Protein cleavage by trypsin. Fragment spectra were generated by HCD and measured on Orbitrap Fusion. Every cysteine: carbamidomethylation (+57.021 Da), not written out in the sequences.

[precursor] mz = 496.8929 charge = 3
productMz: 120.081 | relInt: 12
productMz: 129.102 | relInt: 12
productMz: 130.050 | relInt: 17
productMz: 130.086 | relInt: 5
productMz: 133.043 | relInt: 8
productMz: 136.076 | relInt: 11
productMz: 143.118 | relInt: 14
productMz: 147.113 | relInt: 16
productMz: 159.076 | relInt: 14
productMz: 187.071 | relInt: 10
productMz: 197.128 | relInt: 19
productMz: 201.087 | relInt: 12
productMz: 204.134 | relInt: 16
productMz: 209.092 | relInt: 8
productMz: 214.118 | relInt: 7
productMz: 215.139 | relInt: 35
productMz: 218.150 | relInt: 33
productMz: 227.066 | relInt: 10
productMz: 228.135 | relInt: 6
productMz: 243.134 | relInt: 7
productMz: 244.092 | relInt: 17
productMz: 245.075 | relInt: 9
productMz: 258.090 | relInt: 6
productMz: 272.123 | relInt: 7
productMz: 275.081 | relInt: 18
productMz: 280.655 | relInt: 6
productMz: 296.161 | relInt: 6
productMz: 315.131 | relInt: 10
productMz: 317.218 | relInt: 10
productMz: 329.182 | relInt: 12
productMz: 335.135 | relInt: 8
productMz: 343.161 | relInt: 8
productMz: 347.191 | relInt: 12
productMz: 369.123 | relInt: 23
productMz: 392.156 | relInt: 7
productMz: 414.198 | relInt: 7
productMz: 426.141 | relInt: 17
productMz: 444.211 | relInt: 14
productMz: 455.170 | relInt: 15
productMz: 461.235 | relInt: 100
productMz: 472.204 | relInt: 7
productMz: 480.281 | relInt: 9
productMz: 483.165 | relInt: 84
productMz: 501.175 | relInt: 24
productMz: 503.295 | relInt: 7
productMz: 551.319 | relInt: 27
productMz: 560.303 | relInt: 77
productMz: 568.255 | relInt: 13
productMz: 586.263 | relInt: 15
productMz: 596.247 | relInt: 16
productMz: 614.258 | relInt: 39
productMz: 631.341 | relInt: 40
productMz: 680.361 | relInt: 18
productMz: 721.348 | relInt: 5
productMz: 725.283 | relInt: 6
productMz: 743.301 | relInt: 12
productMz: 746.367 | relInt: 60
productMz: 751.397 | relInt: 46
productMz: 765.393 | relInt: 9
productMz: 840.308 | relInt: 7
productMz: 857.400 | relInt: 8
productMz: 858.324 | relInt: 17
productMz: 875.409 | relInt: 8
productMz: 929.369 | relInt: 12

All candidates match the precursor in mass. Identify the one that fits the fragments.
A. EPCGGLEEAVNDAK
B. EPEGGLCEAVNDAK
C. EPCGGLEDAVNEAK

C, sequence EPCGGLEDAVNEAK.

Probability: 0.99
Annotated peaks:
mz,ion
461.24,y4
483.17,b5-18
560.30,y5
746.37,y7
631.34,y6
614.26,b6
218.15,y2
501.18,b5
369.12,b3-18
275.08,int. CGG
858.32,b8
426.14,b4-18
244.09,int. NE
596.25,b6-18
147.11,y1
586.26,a6
159.08,int. DA-28
444.21,y4-17
743.30,b7
201.09,int. EA
329.18,y3-18
347.19,y3
929.37,b9
129.10,y1-18
227.07,int. ED-18
187.07,int. DA
315.13,int. NEA
245.08,int. ED
343.16,int. VNE
209.09,b2-18
133.04,C(cam) immonium
875.41,y8
857.40,y8-18
414.20,int. AVNE
214.12,int. VN
258.09,int. PC
280.66,y5(2+)
228.14,int. GGL
130.09,y1-17
Likely interfering peptide: EIAEAYLGK (2+, m/z 497.26): y2 204.13, b2 243.13, y3 317.22, y4 480.28, y5 551.32, y6 680.36, y7 751.40